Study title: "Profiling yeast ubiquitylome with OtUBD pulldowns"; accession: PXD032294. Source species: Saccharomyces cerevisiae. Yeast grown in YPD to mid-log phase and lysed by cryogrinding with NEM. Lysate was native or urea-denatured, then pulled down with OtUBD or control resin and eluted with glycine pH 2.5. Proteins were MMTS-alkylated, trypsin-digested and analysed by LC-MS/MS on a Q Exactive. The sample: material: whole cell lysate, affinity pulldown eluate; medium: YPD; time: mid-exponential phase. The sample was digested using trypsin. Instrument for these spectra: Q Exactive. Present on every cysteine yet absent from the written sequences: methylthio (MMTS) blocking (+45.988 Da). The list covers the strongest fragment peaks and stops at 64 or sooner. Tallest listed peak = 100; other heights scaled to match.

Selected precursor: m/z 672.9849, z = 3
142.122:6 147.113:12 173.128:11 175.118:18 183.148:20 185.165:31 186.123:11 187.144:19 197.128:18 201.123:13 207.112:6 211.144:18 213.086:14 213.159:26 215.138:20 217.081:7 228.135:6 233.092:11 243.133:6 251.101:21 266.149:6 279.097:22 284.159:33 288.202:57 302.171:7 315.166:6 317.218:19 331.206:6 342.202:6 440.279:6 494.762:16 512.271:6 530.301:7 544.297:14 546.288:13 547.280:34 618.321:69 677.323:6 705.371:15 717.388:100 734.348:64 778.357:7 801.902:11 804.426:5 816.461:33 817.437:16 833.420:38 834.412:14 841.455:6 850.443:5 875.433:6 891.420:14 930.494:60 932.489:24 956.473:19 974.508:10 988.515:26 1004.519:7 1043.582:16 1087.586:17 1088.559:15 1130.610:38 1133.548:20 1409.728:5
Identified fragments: y1 +K (147.113) | y3 +GI (317.218) | y8 (956.473) | y12 (1409.728) | y12++ (705.371) | b2 +YD (279.097) | a2 (251.101)
ID: YDEEAPDLKDFYVDGIK (prob. 90%)
PTMs: none
Formula: C92H133N19O32
Calculated monoisotopic mass: 2015.9364 Da
Explained intensity: 9%
From protein: Guanine nucleotide-binding protein subunit beta 1 (GPB1, Q08886)
Protein positions: 317-333
Residues whose order the peaks leave open: Y1-D2, E3-A5, P6-K9, D10-D14, G15-I16